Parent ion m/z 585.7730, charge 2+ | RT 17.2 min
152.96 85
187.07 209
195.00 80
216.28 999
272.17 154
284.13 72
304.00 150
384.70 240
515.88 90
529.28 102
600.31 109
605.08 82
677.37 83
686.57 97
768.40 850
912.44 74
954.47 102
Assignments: 187.07 [internal GE]; 272.17 [y(2)]; 284.13 [internal GEP]; 384.70 [y(7)++]; 529.28 [y(4)]; 600.31 [y(5)]; 768.40 [y(7)]; 954.47 [y(9)]
Leading candidate: ESGEPAAQEPR - confident, 99%
Modified residues: none
Chemical formula: C47H75N15O20
Error: +0.1 ppm
Intensity explained: 51%
Backbone bonds with an ion: 5 of 10
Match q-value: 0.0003
Protein: Ciliary rootlet coiled-coil, rootletin (CROCC, E1BBS9)

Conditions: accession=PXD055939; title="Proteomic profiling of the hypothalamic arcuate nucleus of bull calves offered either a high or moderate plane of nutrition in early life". Sample: Bos taurus. Experimental condition: material: hypothalamic arcuate nucleus. Proteins were proteolysed with trypsin. Acquisition: HCD on Q Exactive HF.